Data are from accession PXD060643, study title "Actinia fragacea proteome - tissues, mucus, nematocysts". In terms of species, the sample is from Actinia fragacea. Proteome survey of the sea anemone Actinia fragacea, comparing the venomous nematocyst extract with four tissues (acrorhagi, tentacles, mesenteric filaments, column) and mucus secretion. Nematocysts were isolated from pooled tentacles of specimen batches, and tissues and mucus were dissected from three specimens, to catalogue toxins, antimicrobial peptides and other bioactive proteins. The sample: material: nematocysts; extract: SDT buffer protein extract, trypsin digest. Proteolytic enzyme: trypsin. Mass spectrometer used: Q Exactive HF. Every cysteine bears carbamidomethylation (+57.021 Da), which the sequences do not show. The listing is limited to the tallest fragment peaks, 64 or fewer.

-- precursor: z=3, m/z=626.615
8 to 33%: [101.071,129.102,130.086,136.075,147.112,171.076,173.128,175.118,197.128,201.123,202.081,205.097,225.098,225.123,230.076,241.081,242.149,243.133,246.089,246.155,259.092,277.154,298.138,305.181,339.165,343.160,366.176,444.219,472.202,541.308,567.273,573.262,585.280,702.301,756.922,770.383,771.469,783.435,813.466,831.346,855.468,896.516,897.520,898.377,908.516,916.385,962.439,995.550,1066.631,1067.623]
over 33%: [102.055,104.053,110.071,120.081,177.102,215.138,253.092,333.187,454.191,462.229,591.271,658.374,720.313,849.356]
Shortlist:
  EINDLEDSLEEEESAR, probability 99%
Formula: C75H120N20O36
Theoretical neutral mass: 1876.8174 Da
Cleavages seen: 11 of 15
From protein: Myosin-10-like (LOC116307794, A0A6P8J216)
Location: 939-954
Measured neutral mass: 1876.823 Da
Order taken from the database: E1-I2, N3-D4, E6-S8
Annotation: 175.118 is y_1 +R; 246.155 is y_2 +A; 333.187 is y_3 +S; 462.229 is y_4 +E; 591.271 is y_5 +E; 720.313 is y_6 +E; 849.356 is y_7 +E; 962.439 is y_8 +L; 243.133 is b_2 +EI; 472.202 is b_4 +ND; 585.280 is b_5 +L; 916.385 is b_8 +EDS; 444.219 is y_4-H2O; 573.262 is y_5-H2O; 702.301 is y_6-H2O; 831.346 is y_7-H2O; 225.123 is b_2-H2O; 339.165 is b_3-H2O; 454.191 is b_4-H2O; 567.273 is b_5-H2O; 898.377 is b_8-H2O; 102.055 is a_1; 215.138 is a_2; 173.128 is int. SL-CO; 201.123 is int. SL; 202.081 is int. ND-CO; 230.076 is int. ND; 241.081 is int. EE-H2O; 259.092 is int. EE; 343.160 is int. IND